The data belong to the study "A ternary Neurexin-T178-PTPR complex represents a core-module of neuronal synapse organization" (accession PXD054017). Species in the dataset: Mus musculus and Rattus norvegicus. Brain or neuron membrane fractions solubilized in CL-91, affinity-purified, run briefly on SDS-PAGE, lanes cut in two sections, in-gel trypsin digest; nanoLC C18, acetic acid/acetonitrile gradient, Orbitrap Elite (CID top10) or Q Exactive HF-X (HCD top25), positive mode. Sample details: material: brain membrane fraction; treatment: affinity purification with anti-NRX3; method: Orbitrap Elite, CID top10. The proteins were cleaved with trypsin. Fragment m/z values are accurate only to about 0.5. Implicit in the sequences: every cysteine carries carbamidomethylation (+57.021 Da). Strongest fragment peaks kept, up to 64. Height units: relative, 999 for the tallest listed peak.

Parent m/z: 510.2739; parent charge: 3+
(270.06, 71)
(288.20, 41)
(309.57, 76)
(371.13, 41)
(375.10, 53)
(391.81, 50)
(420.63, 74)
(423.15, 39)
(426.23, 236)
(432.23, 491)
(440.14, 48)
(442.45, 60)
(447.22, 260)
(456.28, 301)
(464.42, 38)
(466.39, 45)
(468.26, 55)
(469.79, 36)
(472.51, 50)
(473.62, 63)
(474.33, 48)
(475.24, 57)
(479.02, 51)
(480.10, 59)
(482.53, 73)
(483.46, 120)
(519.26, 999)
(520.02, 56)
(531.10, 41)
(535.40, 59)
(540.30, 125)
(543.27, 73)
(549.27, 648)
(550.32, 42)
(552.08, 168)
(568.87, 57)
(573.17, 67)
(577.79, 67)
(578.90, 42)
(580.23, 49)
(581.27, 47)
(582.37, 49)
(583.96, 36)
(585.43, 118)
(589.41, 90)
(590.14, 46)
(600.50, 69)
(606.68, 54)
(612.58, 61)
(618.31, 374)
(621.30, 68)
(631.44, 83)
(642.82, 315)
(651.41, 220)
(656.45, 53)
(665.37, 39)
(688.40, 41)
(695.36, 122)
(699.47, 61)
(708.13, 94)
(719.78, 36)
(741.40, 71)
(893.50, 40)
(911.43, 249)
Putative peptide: RVGLPGDSEVSGSLR [confident]
Elemental formula: C63H109N21O23
Theoretical neutral mass: 1527.8005 Da
Share of listed intensity explained: 56%
Bond coverage: 8 of 14
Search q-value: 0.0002
Precursor neutral mass: 1527.800 Da
Order taken from the database: R1-L4, P5-G6, S8-E9, L14-R15
Labelled peaks: 288.20 (y2), 426.23 (b4), 432.23 (y4), 447.22 (b9-H2O 2+), 456.28 (b9 2+), 475.24 (y9 2+), 519.26 (y5), 540.30 (b11-H2O 2+), 549.27 (b11 2+), 552.08 (y11 2+), 577.79 (b12 2+), 618.31 (y6), 621.30 (b13 2+), 695.36 (b7), 911.43 (b9)